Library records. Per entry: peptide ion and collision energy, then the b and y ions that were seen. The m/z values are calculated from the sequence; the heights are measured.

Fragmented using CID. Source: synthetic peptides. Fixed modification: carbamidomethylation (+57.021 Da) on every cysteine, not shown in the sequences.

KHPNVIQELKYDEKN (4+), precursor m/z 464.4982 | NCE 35
239.132 1 b4^2
261.156 1 y2
266.161 13 b2
288.666 8 b5^2
334.648 3 y5^2
345.208 24 b6^2
353.870 1 b9^3
389.528 5 y9^3
390.198 12 y3
398.695 4 y6^2
409.238 5 b7^2
427.222 16 y10^3
450.922 2 b11^3
455.237 33 y7^2
473.759 4 b8^2
477.257 2 b4
489.265 9 b12^3
505.225 2 y4
519.759 9 y8^2
530.611 85 y13^3
532.279 1 b13^3
574.977 59 b14^3
576.325 47 b5
583.788 100 y9^2
594.348 2 b10^2
640.330 30 y10^2
668.289 4 y5
689.409 7 b6
746.886 2 y12^2
795.412 1 y13^2
796.384 2 y6
797.915 2 b13^2
909.468 2 y7

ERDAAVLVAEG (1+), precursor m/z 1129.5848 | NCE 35
401.178 10 b3
472.215 2 b4
488.271 2 y5
543.252 2 b5
642.321 4 b6
755.405 11 b7
854.473 13 b8
925.510 24 b9
1000.542 100 y10
1054.553 74 b10

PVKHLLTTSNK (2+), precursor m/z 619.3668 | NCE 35
197.128 6 b2
261.156 3 y2
325.223 18 b3
344.729 1 b6^2
348.188 6 y3
388.729 2 y7^2
445.777 7 b8^2
449.235 10 y4
457.259 21 y8^2
462.282 5 b4
489.293 1 b9^2
521.306 35 y9^2
546.314 8 b10^2
550.283 27 y5
570.840 14 y10^2
575.366 40 b5
663.367 37 y6
688.450 19 b6
776.451 28 y7
789.498 8 b7
890.546 8 b8
913.510 100 y8
977.578 4 b9
1041.605 12 y9
1091.621 7 b10
1140.674 1 y10

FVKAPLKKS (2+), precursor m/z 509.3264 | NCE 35
234.145 7 y2
247.144 5 b2
272.168 1 b5^2
286.692 1 y5^2
362.240 3 y3
375.239 5 b3
386.258 28 y7^2
392.758 3 b7^2
435.792 9 y8^2
446.276 15 b4
456.805 100 b8^2
475.324 3 y4
543.329 1 b5
572.377 21 y5
643.414 19 y6
656.413 9 b6
771.509 18 y7
784.508 26 b7
870.577 1 y8
912.603 6 b8

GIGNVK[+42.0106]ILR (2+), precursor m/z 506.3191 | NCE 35
171.113 11 b2
175.119 25 y1
228.134 3 b3
288.203 39 y2
335.734 5 y5^2
342.177 10 b4
392.756 14 y6^2
401.287 38 y3
419.263 1 b8^2
421.266 53 y7^2
441.246 34 b5
477.808 8 y8^2
571.393 100 y4
611.351 14 b6
670.461 28 y5
724.435 16 b7
784.504 13 y6
837.519 27 b8
841.525 79 y7

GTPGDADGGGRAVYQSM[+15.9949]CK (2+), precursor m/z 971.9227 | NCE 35
307.143 5 y2
313.151 1 b4
428.178 2 b5
454.179 6 y3
471.207 2 b11^2
499.215 5 b6
506.726 2 b12^2
541.211 8 y4
556.260 2 b13^2
614.242 9 b7
636.795 2 y11^2
665.306 25 y12^2
669.269 9 y5
671.263 2 b8
722.819 6 y13^2
758.338 71 y14^2
785.306 1 b10
815.851 4 y15^2
818.855 3 b17^2
832.333 20 y6
844.362 2 y16^2
892.888 100 y17^2
898.870 5 b18^2
931.401 72 y7
941.407 45 b11
1002.438 5 y8
1012.444 2 b12
1111.513 26 b13
1158.539 3 y9
1215.561 2 y10
1274.576 15 b14
1329.604 45 y12
1402.635 12 b15
1444.631 2 y13
1489.667 4 b16
1515.668 2 y14
1636.702 6 b17
1784.769 1 y17
1796.733 2 b18

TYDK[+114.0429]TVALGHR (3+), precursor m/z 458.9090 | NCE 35
156.593 3 y2^2
175.119 4 y1
185.103 4 y3^2
241.645 10 y4^2
265.118 11 b2
277.164 14 y5^2
312.178 7 y2
326.698 5 y6^2
362.169 2 b5^2
369.199 60 y3
377.222 2 y7^2
380.145 11 b3
411.703 6 b6^2
447.222 18 b7^2
482.283 31 y4
498.291 6 y8^2
503.764 4 b8^2
532.275 1 b9^2
553.320 42 y5
555.804 100 y9^2
600.804 4 b10^2
622.283 4 b4
637.336 8 y10^2
652.389 4 y6
723.331 5 b5
753.437 2 y7
822.399 5 b6
893.436 9 b7

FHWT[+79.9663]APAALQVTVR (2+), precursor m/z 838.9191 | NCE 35
285.135 22 b2
375.235 4 y3
429.264 2 y8^2
446.181 2 b7^2
471.214 20 b3
474.303 6 y4
481.700 4 b8^2
538.242 1 b9^2
602.362 13 y5
603.816 6 y11^2
651.805 7 b11^2
652.228 5 b4
696.855 4 y12^2
702.329 5 b12^2
715.446 14 y6
723.265 27 b5
751.863 7 b13^2
765.385 13 y13^2
786.483 7 y7
820.318 66 b6
857.520 2 y8
891.355 3 b7
954.573 100 y9
962.392 6 b8
1025.610 28 y10
1075.476 6 b9
1203.535 3 b10
1206.624 6 y11
1302.603 4 b11
1392.703 16 y12
1403.651 2 b12
1502.719 3 b13
1529.762 2 y13

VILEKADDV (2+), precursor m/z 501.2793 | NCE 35
213.160 25 b2
233.113 2 y2
326.244 4 b3
385.226 2 b7^2
395.203 6 y7^2
419.177 2 y4
442.740 12 b8^2
451.745 14 y8^2
455.286 8 b4
547.272 5 y5
654.419 1 b6
676.315 13 y6
769.445 3 b7
789.399 100 y7
884.472 7 b8
902.483 3 y8